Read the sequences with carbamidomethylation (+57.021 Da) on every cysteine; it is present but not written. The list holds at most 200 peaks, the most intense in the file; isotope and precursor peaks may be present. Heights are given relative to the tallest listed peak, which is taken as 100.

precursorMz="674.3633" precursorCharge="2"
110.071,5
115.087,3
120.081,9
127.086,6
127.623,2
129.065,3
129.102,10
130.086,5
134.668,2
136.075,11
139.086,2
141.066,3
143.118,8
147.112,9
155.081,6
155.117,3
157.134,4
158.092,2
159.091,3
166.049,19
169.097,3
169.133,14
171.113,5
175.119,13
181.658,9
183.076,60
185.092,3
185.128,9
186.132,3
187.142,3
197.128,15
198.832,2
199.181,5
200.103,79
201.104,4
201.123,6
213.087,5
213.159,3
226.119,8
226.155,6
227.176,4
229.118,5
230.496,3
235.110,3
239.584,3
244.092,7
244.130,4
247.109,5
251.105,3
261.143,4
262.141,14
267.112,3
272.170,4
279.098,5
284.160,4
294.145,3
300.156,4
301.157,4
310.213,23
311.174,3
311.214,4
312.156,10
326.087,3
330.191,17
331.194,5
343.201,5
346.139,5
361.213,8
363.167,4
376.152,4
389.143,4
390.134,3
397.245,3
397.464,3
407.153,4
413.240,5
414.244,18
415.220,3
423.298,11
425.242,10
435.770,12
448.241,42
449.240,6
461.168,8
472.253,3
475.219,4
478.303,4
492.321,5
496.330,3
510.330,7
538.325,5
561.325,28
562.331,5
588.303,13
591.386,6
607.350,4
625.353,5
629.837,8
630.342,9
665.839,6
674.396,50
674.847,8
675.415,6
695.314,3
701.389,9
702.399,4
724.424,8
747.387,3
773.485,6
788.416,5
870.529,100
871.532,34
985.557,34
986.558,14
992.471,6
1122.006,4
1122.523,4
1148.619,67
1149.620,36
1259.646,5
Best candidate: AQYDPVLLSVDK, probability 99%
Mods: none
Monoisotopic mass: 1346.7082 Da
Intensity explained: 65%
Bonds covered: 9 of 11
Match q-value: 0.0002
Protein: Probable enoyl-CoA hydratase EchA14 (echA14, P9WNN5)
Location: 2-13
Taxon: Mycobacterium tuberculosis
Measured neutral mass: 1346.712 Da
Stretches of unproven order: A1-Q2, V6-L7
Peak labels:
y1 147.112
y2 262.141
y3 361.213
y4 448.241
y5 561.325
y7 773.485
y8 870.529
y8 2+ 435.770
y9 985.557
y10 1148.619
b2 200.103
b3 363.167
y1-H2O 129.102
y1-NH3 130.086
y2-H2O 244.130
y3-H2O 343.201
y11-NH3 1259.646
y11-H2O 2+ 629.837
b2-NH3 183.076
b3-NH3 346.139
b4-NH3 461.168
prec-NH3 2+ 665.839
internal-PV-CO 169.133
internal-DP-CO 185.092
internal-PV 197.128
internal-LL-CO 199.181
internal-LS 201.123
internal-DP 213.087
internal-VL 213.159
internal-LL 227.176
internal-YD-CO 251.105
internal-YD 279.098
internal-PVL 310.213
internal-DPV 312.156
internal-YDP 376.152
internal-LSVD 415.220
internal-PVLL 423.298
internal-DPVL 425.242
internal-YDPV 475.219
internal-PVLLS 510.330
immonium Y 136.075
b2 13C 201.104
internal-PVL 13C 311.214
y4 13C 449.240
y5 13C 562.331
y11-H2O 2+ 13C 630.342
y8 13C 871.532
y9 13C 986.558
y10 13C 1149.620

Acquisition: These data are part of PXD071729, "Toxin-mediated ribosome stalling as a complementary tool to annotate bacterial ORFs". The sample comes from Mycobacterium tuberculosis H37Rv. The digest was prepared with trypsin. These spectra were measured on Orbitrap Eclipse.